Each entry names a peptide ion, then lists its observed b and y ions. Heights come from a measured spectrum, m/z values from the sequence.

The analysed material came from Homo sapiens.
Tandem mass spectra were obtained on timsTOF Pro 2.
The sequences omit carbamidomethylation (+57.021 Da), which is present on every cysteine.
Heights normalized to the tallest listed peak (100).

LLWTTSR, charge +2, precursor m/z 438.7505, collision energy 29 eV
	mz[363.199]=19 <y3>
	mz[464.246]=56 <y4>
	mz[514.302]=9 <b4>
	mz[650.326]=100 <y5>
	mz[763.410]=43 <y6>

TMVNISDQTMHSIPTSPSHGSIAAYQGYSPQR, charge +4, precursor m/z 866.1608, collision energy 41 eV
	mz[233.095]=75 <b2>
	mz[332.164]=39 <b3>
	mz[400.230]=37 <y3>
	mz[418.206]=100 <y7++>
	mz[446.207]=23 <b4>
	mz[487.262]=36 <y4>
	mz[499.738]=54 <y8++>
	mz[559.291]=34 <b5>
	mz[629.781]=64 <b11++>
	mz[650.326]=24 <y5>
	mz[673.297]=49 <b12++>
	mz[699.344]=53 <y13++>
	mz[707.347]=59 <y6>
	mz[761.350]=36 <b7>
	mz[767.873]=50 <y14++>
	mz[778.366]=17 <b14++>
	mz[835.406]=57 <y7>
	mz[859.916]=44 <y16++>
	mz[872.406]=28 <b16++>
	mz[903.432]=53 <y17++>
	mz[990.456]=23 <b9>
	mz[998.469]=42 <y8>
	mz[1002.482]=83 <y19++>
	mz[1059.024]=59 <y20++>
	mz[1069.506]=38 <y9>
	mz[1102.540]=41 <y21++>
	mz[1140.543]=25 <y10>
	mz[1161.546]=26 <b22++>
	mz[1171.070]=21 <y22++>
	mz[1287.114]=45 <y24++>
	mz[1397.681]=9 <y13>

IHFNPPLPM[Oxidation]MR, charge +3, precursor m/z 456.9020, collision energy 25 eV
	mz[305.161]=100 <b5++>
	mz[306.159]=34 <y2>
	mz[353.687]=64 <b6++>
	mz[429.222]=88 <y7++>
	mz[486.244]=37 <y8++>
	mz[512.262]=57 <b4>
	mz[550.248]=57 <y4>
	mz[609.314]=45 <b5>
	mz[760.384]=57 <y6>

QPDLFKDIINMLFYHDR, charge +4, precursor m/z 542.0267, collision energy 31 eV
	mz[369.172]=47 <y5++>
	mz[427.205]=29 <y3>
	mz[548.256]=16 <y8++>
	mz[590.268]=33 <y4>
	mz[601.298]=22 <b5>
	mz[604.798]=44 <y9++>
	mz[718.853]=35 <y11++>
	mz[737.337]=100 <y5>
	mz[850.421]=41 <y6>
	mz[856.435]=5 <y13++>
	mz[981.461]=16 <y7>
	mz[1095.504]=20 <y8>
	mz[1208.588]=28 <y9>
	mz[1315.672]=4 <b11>

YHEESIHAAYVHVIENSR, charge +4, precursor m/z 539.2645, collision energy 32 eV
	mz[262.151]=29 <y2>
	mz[301.130]=33 <b2>
	mz[376.194]=49 <y3>
	mz[448.698]=47 <b7++>
	mz[484.217]=52 <b8++>
	mz[505.237]=54 <y4>
	mz[519.736]=100 <b9++>
	mz[558.793]=35 <y9++>
	mz[601.267]=40 <b10++>
	mz[618.321]=51 <y5>
	mz[629.831]=23 <y11++>
	mz[646.247]=16 <b5>
	mz[650.801]=54 <b11++>
	mz[698.360]=53 <y12++>
	mz[717.389]=50 <y6>
	mz[759.331]=20 <b6>
	mz[798.418]=4 <y14++>
	mz[854.448]=61 <y7>
	mz[896.390]=24 <b7>
	mz[927.461]=30 <y16++>
	mz[967.427]=24 <b8>

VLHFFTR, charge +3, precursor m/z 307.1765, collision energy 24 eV
	mz[350.219]=29 <b3>
	mz[354.185]=56 <y5++>
	mz[423.235]=34 <y3>
	mz[570.303]=100 <y4>
	mz[707.362]=31 <y5>